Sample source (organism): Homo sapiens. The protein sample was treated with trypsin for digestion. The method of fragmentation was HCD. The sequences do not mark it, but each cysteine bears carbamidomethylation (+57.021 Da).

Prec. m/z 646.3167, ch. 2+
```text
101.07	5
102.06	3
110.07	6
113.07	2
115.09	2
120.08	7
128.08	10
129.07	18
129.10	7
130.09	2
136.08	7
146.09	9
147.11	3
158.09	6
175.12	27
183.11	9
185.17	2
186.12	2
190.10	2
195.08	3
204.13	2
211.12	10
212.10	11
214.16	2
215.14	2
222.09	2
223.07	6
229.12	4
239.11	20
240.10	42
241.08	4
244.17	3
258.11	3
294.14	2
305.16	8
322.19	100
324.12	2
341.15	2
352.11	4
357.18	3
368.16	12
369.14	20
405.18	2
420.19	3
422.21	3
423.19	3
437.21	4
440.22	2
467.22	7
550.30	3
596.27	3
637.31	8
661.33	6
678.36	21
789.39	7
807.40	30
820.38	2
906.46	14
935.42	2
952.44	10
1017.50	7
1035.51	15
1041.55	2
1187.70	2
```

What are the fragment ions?
175.12 [y1+ +R], 322.19 [y2+ +F], 437.21 [y3+ +D], 550.30 [y4+ +L], 678.36 [y5+ +Q], 807.40 [y6+ +E], 906.46 [y7+ +V], 1035.51 [y8+ +E], 158.09 [y1-NH3+], 305.16 [y2-NH3+], 420.19 [y3-NH3+], 661.33 [y5-NH3+], 789.39 [y6-H2O+], 1017.50 [y8-H2O+], 239.11 [b2-H2O+], 240.10 [b2-NH3+], 368.16 [b3-H2O+], 369.14 [b3-NH3+], 467.22 [b4-H2O+], 596.27 [b5-H2O+], 952.44 [b8-H2O+], 101.07 [a1+], 637.31 [precursor-H2O++], 229.12 [EV internal], 258.11 [QE internal], 357.18 [QEV internal], 102.06 [imm. E], 120.08 [imm. F]

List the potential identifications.
QQEVEQLDFR
Certainty: 99%